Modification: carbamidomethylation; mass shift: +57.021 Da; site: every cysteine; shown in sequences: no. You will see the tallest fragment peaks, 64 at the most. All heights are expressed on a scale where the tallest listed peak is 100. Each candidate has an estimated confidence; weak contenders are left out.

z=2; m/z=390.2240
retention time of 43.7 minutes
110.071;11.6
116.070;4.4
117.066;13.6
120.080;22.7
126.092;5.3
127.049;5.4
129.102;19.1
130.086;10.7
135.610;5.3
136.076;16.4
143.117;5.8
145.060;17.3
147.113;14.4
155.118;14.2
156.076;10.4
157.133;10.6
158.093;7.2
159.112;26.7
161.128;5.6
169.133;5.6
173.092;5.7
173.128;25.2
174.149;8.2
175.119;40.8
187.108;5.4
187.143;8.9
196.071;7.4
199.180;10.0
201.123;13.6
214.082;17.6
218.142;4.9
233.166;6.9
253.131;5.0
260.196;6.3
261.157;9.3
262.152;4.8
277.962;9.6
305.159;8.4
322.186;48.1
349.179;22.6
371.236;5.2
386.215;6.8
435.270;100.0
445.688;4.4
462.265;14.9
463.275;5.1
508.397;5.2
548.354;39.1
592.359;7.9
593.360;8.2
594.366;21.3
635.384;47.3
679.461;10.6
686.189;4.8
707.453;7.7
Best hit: SGSLLFR
Assignment confidence: 0.70
Other possibilities: GSSLLFR [0.05]; GSSLIFR [0.05]; none of these [0.20]
Precursor neutral mass: 778.433 Da
What each peak is, taking the likeliest candidate:
117.066 → a2
120.080 → imm F
127.049 → b2-H2O
145.060 → b2
158.093 → y1-NH3
173.128 → internal SL-CO
175.119 → y1
201.123 → internal SL
214.082 → b3-H2O
233.166 → internal LF-CO
261.157 → internal LF
305.159 → y2-NH3
322.186 → y2
435.270 → y3
548.354 → y4
635.384 → y5

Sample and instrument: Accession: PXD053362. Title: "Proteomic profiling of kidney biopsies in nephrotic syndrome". The sample was prepared from Homo sapiens. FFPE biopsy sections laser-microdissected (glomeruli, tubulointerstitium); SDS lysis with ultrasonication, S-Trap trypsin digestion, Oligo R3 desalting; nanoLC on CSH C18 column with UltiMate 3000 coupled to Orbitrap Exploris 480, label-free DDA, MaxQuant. Sample details: material: laser-microdissected kidney biopsy tissue (FFPE); clinical group: idiopathic nephrotic syndrome. Peptides were generated by digestion with trypsin. Spectra were recorded on Orbitrap Exploris 480 using HCD fragmentation.